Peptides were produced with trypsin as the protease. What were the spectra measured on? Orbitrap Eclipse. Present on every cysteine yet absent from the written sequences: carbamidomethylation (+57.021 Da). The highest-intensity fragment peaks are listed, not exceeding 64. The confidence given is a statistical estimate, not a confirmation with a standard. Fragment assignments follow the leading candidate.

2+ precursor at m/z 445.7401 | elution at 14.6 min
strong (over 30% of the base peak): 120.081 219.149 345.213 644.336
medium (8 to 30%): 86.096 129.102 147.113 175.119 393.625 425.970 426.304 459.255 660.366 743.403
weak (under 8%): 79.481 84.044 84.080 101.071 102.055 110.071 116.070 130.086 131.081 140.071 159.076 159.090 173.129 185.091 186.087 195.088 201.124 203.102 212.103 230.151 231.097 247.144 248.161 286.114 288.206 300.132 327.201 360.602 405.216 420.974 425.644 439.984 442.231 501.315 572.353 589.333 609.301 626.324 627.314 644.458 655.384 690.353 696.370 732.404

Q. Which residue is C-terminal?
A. Lysine [K].

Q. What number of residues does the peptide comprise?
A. The peptide is 8 residues long.

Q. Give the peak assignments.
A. immonium F = 120.081 | y6 = 644.336 | a2 = 219.149 | y3 = 345.213 | y7 = 743.403 | y1-H2O = 129.102 | y4 = 459.255 | y1 = 147.113 | immonium K-NH3 = 84.080 | b2 = 247.144 | y1-NH3 = 130.086 | int GQ = 186.087 | y2 = 248.161 | int GQN = 300.132 | y4-NH3 = 442.231 | immonium Q = 101.071 | y3-H2O = 327.201 | int NP = 212.103 | y6-NH3 = 627.314 | y6-H2O = 626.324 | y2-H2O = 230.151 | immonium Q-NH3 = 84.044

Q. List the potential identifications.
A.
#1 FVGQNPTK (99%)

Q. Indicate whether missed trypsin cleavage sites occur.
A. The peptide contains none.

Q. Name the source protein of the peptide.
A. Integral membrane protein, putative (TGME49_266800, A0A125YL81), residues 261 to 268.